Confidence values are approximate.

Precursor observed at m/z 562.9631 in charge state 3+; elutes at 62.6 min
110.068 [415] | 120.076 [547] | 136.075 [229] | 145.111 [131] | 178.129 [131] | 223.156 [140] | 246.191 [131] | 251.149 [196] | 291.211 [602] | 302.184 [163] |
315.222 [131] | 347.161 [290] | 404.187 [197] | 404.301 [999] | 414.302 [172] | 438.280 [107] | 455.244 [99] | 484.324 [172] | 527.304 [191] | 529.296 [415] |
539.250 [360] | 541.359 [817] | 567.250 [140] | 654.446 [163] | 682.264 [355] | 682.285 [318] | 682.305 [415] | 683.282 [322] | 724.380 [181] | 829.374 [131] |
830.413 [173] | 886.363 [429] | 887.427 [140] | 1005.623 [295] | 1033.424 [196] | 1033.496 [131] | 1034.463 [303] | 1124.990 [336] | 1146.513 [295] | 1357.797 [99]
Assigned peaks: immonium H = 110.068; immonium Y = 136.075; y1 = 291.211; b2 = 347.161; b3 = 404.187; y2 = 404.301; y3 = 541.359; b4 = 567.250; y4 = 654.446; b5 = 682.285; b7 = 886.363; b8 = 1033.424; b9 = 1146.513
Putative peptide: [iTRAQ4plex]-SDGYDFGFLHIK[iTRAQ4plex]
Posterior probability: 99%
Formula: C74[13C]6H115N17[15N]2O21; Intensity explained: 46%; Order not fixed by the main ion series: S1-D2, F6-G7

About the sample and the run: Sample species: Arabidopsis thaliana. The sample: material: root; fraction: SCX fraction 48. The sample was digested using trypsin. Recorded on TripleTOF 5600.